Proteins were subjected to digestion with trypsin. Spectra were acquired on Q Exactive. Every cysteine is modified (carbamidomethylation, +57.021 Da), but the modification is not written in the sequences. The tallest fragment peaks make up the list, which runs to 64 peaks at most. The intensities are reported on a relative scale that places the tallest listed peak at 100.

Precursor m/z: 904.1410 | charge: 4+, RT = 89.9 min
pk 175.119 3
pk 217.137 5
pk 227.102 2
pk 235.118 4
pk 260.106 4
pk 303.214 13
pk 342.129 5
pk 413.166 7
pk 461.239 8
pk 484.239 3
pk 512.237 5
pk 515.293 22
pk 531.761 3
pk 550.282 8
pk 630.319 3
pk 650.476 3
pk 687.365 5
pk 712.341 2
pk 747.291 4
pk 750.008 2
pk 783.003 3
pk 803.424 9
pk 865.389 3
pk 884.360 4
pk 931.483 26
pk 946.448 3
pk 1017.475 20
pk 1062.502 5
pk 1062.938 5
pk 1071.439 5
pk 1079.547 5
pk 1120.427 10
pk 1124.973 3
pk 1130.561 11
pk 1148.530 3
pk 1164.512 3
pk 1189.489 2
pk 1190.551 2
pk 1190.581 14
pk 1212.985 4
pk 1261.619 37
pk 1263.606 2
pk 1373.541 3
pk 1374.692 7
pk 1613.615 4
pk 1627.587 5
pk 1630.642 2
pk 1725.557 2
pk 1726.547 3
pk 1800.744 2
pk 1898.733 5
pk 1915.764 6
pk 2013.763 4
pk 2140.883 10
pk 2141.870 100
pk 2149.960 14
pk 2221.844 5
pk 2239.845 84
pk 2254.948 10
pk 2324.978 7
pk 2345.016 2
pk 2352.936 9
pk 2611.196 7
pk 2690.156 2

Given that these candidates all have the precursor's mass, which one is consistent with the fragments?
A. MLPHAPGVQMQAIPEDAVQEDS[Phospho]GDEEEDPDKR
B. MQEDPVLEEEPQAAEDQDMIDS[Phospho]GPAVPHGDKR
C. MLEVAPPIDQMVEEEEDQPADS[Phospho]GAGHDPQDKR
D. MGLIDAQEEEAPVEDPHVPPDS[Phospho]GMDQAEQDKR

A fits best. A count of matched b and y ions gives 18 for A, 3 for B, 2 for C and 2 for D.

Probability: 99%
Ion assignments: {"2141.870": "y19-H3PO4", "2239.845": "y19", "1261.619": "b12", "931.483": "b9", "515.293": "y4", "1190.581": "b11", "303.214": "y2", "2254.948": "y20-H3PO4", "1120.427": "y19++", "803.424": "b8", "2352.936": "y20", "461.239": "b4-H2O", "550.282": "b5", "413.166": "int. PEDA", "1374.692": "b13", "1915.764": "y17-H3PO4", "512.237": "int. PEDAV", "1071.439": "y19-H3PO4++", "1898.733": "y16", "342.129": "int. PED", "217.137": "a2", "2221.844": "y19-H2O", "747.291": "y19+++", "2013.763": "y17", "235.118": "int. PH", "260.106": "int. QM", "175.119": "y1", "531.761": "b10++", "1373.541": "y12-H3PO4", "630.319": "y5", "1800.744": "y16-H3PO4", "1630.642": "y14-H3PO4", "1189.489": "y10", "227.102": "int. PE"}